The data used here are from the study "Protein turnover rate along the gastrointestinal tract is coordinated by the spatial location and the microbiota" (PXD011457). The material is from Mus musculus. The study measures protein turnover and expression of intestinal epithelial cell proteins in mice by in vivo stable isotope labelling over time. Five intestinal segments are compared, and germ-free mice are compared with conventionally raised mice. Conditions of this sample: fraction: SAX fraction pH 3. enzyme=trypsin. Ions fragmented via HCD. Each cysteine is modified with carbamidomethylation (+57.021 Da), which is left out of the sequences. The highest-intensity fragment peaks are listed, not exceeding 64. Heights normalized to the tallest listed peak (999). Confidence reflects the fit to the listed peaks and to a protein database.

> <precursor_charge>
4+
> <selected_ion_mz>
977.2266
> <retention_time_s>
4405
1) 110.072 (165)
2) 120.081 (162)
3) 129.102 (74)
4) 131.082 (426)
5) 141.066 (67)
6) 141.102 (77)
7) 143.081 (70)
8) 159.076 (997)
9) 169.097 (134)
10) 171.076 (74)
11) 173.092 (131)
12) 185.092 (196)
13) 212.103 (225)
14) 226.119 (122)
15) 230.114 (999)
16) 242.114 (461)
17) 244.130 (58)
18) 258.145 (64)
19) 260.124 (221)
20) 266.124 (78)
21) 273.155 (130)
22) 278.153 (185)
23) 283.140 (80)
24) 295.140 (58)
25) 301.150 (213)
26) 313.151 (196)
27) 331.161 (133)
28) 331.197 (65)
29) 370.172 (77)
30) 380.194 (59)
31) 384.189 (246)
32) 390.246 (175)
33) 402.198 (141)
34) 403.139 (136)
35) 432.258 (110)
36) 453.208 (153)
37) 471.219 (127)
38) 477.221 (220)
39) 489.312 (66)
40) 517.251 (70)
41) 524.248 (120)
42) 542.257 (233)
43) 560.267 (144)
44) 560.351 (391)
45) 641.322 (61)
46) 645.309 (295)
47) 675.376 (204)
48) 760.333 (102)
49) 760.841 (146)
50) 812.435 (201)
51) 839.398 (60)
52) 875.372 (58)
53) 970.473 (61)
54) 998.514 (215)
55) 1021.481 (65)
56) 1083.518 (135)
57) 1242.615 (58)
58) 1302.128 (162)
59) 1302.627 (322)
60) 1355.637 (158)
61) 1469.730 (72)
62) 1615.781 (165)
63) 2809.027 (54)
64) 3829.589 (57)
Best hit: SAAATSAVPAPNHQPEVFCNQIFINNEWHDAVSRK
Chance of being right: 0.90
Calculated mass: 3904.8704 Da
Matched intensity: 81%
Backbone bonds with an ion: 14 of 34
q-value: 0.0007
Source protein: Aldehyde dehydrogenase, mitochondrial (Aldh2, P47738)
Location: 20-54
Taxon: Mus musculus
Precursor neutral mass: 3904.877 Da
Stretches of unproven order: S1-A2, S6-A7, V8-Q14, P15-I22, F23-I24, N25-E27, S33-K35
Labelled peaks: imm H 110.072 | imm F 120.081 | y(1)-H2O 129.102 | a(2) 131.082 | b(2)-H2O 141.066 | internal PA-CO 141.102 | internal AA 143.081 | b(2) 159.076 | internal PA 169.097 | internal AT 173.092 | b(3)-H2O 212.103 | internal QP 226.119 | b(3) 230.114 | internal ATS-H2O 242.114 | internal AAT 244.130 | internal SAV 258.145 | internal ATS 260.124 | internal HQ 266.124 | a(4) 273.155 | b(4)-H2O 283.140 | b(4) 301.150 | internal AATS 331.161 | internal PAPN 380.194 | b(5)-H2O 384.189 | y(3) 390.246 | b(5) 402.198 | internal CNQ 403.139 | b(6)-H2O 471.219 | internal PNHQ 477.221 | y(4) 489.312 | internal PAPNH 517.251 | b(7)-H2O 542.257 | b(7) 560.267 | y(5) 560.351 | b(8)-H2O 641.322 | internal PAPNHQ 645.309 | y(6) 675.376 | y(7) 812.435 | y(8) 998.514 | y(21) 2+ 1302.128 | prec 3+ 1302.627 | y(11) 1355.637 | y(13) 1615.781